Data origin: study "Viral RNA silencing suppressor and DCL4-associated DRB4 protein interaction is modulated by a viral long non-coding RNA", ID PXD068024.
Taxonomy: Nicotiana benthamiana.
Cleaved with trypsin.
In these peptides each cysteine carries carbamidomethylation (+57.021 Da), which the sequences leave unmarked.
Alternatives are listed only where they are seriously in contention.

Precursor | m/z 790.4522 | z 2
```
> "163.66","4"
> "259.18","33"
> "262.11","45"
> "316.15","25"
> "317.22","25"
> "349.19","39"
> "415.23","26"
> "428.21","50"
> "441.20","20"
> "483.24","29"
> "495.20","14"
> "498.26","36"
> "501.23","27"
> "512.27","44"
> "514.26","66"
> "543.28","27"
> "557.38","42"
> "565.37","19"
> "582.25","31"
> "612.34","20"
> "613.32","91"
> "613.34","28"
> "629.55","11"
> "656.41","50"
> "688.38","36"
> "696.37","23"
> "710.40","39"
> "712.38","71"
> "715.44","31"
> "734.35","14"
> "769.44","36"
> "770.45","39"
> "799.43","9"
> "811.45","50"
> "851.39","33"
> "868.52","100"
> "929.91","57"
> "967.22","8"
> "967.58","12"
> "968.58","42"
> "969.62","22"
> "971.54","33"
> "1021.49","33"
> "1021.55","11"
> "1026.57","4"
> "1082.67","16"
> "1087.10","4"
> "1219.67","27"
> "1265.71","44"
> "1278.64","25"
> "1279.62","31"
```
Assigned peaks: 868.52 y8; 613.32 b6; 712.38 b7; 514.26 b5; 811.45 b8; 512.27 PVSEV internal; 1265.71 y12-NH3; 769.44 y7; 316.15 VSE internal; 967.58 y9
Suggested sequence: TPVSEVVVPDPSLLK - good, 90%
Modifications: none; Elemental formula: C72H122N16O23; Precursor mass error: +1.9 ppm; Bonds covered: 4 of 14; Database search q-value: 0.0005; Precursor neutral mass: 1578.890 Da; Order not fixed by the main ion series: T1-E5, P9-K15